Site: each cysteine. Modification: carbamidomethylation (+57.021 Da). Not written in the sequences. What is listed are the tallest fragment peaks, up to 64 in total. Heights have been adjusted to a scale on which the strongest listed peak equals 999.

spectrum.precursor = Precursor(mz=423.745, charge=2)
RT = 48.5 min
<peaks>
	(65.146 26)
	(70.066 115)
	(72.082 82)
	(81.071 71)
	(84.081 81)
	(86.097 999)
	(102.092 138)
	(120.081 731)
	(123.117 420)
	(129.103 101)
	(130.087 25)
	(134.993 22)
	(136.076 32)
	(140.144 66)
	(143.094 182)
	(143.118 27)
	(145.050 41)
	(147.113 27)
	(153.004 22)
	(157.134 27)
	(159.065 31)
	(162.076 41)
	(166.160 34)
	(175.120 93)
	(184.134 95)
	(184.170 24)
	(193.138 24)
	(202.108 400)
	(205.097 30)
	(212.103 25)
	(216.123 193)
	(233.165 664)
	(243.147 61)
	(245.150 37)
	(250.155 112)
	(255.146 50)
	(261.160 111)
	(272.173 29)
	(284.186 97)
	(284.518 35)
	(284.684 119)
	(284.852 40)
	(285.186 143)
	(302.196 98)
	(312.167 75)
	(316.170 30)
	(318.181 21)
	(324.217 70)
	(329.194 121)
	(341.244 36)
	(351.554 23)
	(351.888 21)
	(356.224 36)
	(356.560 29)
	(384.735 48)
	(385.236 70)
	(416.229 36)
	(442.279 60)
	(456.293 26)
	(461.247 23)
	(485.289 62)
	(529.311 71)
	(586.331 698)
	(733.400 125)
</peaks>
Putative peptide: LFGSIGPR
P(correct): 99%
Formula: C39H63N11O10
Monoisotopic mass: 845.4759 Da
Share of listed intensity explained: 54%
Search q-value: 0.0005
Measured neutral mass: 845.475 Da
Order not shown by the fragments: none
Identified fragments: [(175.120, "y_1"), (272.173, "y_2"), (329.194, "y_3"), (442.279, "y_4"), (529.311, "y_5"), (586.331, "y_6"), (733.400, "y_7"), (261.160, "b_2"), (318.181, "b_3"), (255.146, "y_2-NH3"), (312.167, "y_3-NH3"), (243.147, "b_2-H2O"), (233.165, "a_2"), (205.097, "int. FG"), (70.066, "imm(P)"), (86.097, "imm(L/I)"), (120.081, "imm(F)")]

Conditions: Digestion was done with trypsin. Mass spectrometer: Q Exactive HF-X. Fragmentation method: HCD.